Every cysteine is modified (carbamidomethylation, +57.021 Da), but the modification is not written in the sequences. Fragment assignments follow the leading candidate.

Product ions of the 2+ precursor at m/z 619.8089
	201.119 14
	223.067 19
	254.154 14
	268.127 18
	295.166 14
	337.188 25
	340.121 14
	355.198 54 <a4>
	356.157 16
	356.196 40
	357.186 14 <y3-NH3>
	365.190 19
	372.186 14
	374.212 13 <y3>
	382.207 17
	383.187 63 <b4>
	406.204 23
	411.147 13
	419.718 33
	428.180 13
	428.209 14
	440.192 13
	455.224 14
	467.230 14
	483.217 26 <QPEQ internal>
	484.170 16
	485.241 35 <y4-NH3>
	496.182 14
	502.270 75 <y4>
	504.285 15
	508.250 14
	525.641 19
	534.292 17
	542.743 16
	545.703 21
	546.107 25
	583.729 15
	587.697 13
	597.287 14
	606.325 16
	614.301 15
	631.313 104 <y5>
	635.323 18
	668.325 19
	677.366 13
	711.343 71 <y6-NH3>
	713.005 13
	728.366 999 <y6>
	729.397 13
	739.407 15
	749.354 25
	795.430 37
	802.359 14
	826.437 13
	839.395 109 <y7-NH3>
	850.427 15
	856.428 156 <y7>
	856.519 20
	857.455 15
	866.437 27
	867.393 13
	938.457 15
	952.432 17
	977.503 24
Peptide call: (-17.03)-QTGLQPEQQAR [firm, 99%]
Calculated mass: 1237.6051 Da
Matched intensity: 65%
Backbone bonds with an ion: 5 of 10
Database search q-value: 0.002

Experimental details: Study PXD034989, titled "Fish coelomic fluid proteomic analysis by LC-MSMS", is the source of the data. Digested with trypsin. Spectra were acquired on timsTOF Pro.